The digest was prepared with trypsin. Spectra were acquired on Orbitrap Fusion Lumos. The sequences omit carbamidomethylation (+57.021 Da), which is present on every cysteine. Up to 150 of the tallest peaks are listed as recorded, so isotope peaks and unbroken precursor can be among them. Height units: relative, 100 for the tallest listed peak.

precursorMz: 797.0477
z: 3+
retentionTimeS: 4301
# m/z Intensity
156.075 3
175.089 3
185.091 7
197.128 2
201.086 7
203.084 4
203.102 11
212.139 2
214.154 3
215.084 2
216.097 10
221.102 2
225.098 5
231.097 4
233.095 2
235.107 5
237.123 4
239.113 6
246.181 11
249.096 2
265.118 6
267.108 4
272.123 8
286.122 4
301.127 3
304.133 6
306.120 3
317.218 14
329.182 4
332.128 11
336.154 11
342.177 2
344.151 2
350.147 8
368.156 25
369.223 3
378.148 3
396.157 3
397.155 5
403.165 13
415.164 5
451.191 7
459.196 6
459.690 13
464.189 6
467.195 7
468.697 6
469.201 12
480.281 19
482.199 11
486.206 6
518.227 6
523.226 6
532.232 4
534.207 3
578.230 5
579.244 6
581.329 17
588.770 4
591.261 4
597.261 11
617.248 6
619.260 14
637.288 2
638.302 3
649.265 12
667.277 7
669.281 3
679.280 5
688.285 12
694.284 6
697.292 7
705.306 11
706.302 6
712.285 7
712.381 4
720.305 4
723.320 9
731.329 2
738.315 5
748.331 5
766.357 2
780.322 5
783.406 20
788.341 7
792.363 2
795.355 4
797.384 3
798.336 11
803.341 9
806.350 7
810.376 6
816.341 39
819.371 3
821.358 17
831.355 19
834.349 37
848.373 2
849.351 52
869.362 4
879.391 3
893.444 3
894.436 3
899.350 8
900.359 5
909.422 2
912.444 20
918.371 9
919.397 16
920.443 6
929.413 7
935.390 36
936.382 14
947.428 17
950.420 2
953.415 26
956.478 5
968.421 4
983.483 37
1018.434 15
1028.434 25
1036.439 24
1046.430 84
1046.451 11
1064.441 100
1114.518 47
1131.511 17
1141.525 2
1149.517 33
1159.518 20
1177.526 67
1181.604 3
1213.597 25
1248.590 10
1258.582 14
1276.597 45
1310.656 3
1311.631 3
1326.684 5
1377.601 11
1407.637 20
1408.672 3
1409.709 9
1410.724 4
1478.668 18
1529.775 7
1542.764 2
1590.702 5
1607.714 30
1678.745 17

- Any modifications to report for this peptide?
  No.

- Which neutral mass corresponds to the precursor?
  That works out to 2388.121 Da: (m/z − 1.00728) × 3.

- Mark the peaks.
  y2+ +VK 246.181; y3+ +A 317.218; y4+ +Y 480.281; y5+ +T 581.329; y7+ +AM 783.406; y8+ +E 912.444; y9+ +A 983.483; y10+ +M 1114.518; y11+ +V 1213.597; y12+ +I 1326.684; b2+ +TE 231.097; b3+ +H 368.156; b4+ +T 469.201; b4++ 235.107; b5+ +Q 597.261; b7+ +NH 848.373; b8+ +S 935.390; b9++ +Q 532.232; b10++ +I 588.770; b11++ +V 638.302; y8-H2O+ 894.436; b3-H2O+ 350.147; b4-H2O+ 451.191; b5-H2O+ 579.244; b6-NH3+ 694.284; b8-NH3+ 918.371; b8-H2O++ 459.196; b8-NH3++ 459.690; b9-NH3+ 1046.430; b9-H2O++ 523.226; b10-NH3+ 1159.518; b11-NH3+ 1258.582; b14-NH3++ 795.355; b18-NH3++ 1028.434; a2+ 203.102; int. AEA 272.123; int. AMT-H2O 286.122; int. AMT 304.133; int. SQI 329.182; int. MAE 332.128; int. TYA 336.154; int. MTY-H2O 378.148; int. MTY 396.157; int. MAEA 403.165; int. QNHS 467.195

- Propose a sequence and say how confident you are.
  TEHTQNHSQIVMAEAMTYAVK
Est. probability: 98%

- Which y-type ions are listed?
  y2, y3, y4, y5, y7, y8, y9, y10, y11 and y12.

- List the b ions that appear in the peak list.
  b2, b3, b4, b5, b7, b8, b9, b10 and b11.

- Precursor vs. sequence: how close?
  The theoretical m/z is 797.0473, which gives an error of +0.4 ppm.